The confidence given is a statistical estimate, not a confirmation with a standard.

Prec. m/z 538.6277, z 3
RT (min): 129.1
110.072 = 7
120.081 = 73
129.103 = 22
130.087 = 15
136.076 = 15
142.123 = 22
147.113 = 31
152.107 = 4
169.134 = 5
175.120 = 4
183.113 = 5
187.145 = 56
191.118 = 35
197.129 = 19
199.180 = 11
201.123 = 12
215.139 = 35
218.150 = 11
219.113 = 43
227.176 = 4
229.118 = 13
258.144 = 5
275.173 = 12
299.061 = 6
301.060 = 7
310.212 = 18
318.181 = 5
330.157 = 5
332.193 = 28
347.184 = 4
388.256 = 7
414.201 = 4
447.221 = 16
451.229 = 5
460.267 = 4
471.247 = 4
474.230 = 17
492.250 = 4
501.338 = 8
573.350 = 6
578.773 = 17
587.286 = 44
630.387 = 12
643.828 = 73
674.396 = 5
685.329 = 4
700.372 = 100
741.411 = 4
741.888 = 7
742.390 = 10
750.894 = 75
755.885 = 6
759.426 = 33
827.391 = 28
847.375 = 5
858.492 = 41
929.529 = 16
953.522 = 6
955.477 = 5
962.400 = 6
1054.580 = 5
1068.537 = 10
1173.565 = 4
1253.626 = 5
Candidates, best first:
- ITLLW(kyn)RPPADDGGAK (confidence 0.90)
PTMs: oxidation to kynurenine on W5
Calculated monoisotopic mass: 1612.8573 Da
Share of listed intensity explained: 60%
Bonds covered: 11 of 14
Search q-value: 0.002
Source protein: Titin (TTN, Q8WZ42)
Protein's organism: Homo sapiens
Order not fixed by the main ion series: P7-D10
Fragment annotation: y(1) +K (147.113), y(2) +A (218.150), y(3) +G (275.173), y(4) +G (332.193), y(5) +D (447.221), y(9) (827.391), y(9)²⁺ (414.201), y(10)²⁺ +R (492.250), y(11) +W(kyn) (1173.565), y(11)²⁺ (587.286), y(12)²⁺ +L (643.828), y(13)²⁺ +L (700.372), y(14)²⁺ +T (750.894), b(2) +IT (215.139), y(1)-H2O (129.103), y(1)-NH3 (130.087), y(2)-NH3 (201.123), y(3)-NH3 (258.144), y(11)-NH3²⁺ (578.773), y(14)-H2O²⁺ (741.888), b(2)-H2O (197.129), b(3)-H2O (310.212), a(2) (187.145), internal LL-CO (199.180), internal LL (227.176), internal W(kyn)R (347.184), internal LW(kyn)R (460.267), internal LLW(kyn)R (573.350), y(14)-H2O²⁺ iso1 (742.390)

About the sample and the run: Material from Homo sapiens was analysed. Conditions of this sample: run type: pooled QC; method: Q Exactive HF-X, label-free data-dependent acquisition, unfractionated. The peptides result from digestion with trypsin. Precursors were fragmented using HCD.